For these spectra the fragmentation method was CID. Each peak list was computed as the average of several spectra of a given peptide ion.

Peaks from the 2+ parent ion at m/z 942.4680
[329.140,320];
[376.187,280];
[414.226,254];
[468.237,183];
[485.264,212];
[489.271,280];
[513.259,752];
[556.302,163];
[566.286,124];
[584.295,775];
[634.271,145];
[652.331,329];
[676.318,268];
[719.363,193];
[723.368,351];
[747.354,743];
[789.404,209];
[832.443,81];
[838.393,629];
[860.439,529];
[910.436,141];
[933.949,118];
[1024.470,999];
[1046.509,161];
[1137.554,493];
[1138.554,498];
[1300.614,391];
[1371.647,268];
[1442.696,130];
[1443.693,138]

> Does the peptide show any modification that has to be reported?
No modification to report.

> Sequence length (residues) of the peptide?
The peptide is 18 residues long.

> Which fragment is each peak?
b4 (329.140) | y4 (376.187) | a6 (485.264) | y5 (489.271) | b6 (513.259) | a7 (556.302) | b7-H2O (566.286) | b7 (584.295) | y6 (652.331) | a8 (719.363) | y7 (723.368) | b8 (747.354) | a9 (832.443) | y8 (838.393) | b9 (860.439) | precursor-NH3++ (933.949) | y9 (1024.470) | b10 (1046.509) | y10 (1137.554) | y10 isotope (1138.554) | y11 (1300.614) | y12 (1371.647) | y13 (1442.696) | y13 isotope (1443.693)

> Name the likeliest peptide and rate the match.
1) AAADLAAYLWDAYLGGSR - firm, 99%

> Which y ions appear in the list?
y4, y5, y6, y7, y8, y9, y10, y11, y12 and y13.

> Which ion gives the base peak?
Assignment for m/z 1024.470: y9, i.e. the last 9 residues (WDAYLGGSR), charge 1+.

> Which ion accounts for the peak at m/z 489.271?
Ion: y5. m/z: 489.271. Corresponds to the last 5 residues (LGGSR), charge 1+.

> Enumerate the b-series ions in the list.
b4, b6, b7, b8, b9 and b10.